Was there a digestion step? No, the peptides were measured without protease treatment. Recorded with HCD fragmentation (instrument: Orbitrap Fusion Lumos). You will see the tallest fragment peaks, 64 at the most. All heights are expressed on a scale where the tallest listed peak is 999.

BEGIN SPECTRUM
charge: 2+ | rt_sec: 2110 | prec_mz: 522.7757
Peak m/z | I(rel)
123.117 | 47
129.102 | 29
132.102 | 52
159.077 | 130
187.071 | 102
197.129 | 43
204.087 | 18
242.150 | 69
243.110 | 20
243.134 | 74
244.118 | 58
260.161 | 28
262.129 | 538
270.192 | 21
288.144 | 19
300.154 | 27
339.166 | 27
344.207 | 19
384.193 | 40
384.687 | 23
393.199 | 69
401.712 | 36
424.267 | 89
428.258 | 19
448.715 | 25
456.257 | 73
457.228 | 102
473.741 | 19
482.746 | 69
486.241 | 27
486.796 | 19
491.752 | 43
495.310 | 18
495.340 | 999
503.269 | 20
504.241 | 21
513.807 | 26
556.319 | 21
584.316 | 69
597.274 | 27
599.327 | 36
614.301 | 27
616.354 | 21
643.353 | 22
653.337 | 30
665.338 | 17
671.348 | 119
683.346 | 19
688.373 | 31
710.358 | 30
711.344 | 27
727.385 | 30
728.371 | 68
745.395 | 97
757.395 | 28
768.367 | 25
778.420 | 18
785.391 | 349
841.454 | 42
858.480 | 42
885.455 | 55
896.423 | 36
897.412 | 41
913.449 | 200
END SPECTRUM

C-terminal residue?
Leucine or isoleucine [L/I].

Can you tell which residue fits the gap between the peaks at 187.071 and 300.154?
The residue matching the gap of 113.083 is leucine or isoleucine (L/I), residue mass 113.084.

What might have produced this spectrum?
1. DAIRQSNQI | 0.99

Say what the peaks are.
132.102 = y1, 260.161 = y2, 745.395 = y6, 858.480 = y7, 187.071 = b2, 300.154 = b3, 456.257 = b4, 584.316 = b5, 671.348 = b6, 785.391 = b7, 393.199 = b7^2+, 913.449 = b8, 457.228 = b8^2+, 242.150 = y2-H2O, 243.134 = y2-NH3, 727.385 = y6-H2O, 728.371 = y6-NH3, 841.454 = y7-NH3, 653.337 = b6-H2O, 768.367 = b7-NH3, 384.193 = b7-H2O^2+, 384.687 = b7-NH3^2+, 896.423 = b8-NH3, 448.715 = b8-NH3^2+, 159.077 = a2, 428.258 = a4, 556.319 = a5, 643.353 = a6, 757.395 = a7, 885.455 = a8, 243.110 = internal-NQ, 270.192 = internal-IR, 486.241 = internal-RQSN

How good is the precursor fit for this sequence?
That is an error of +0.8 ppm, since the calculated m/z is 522.7753.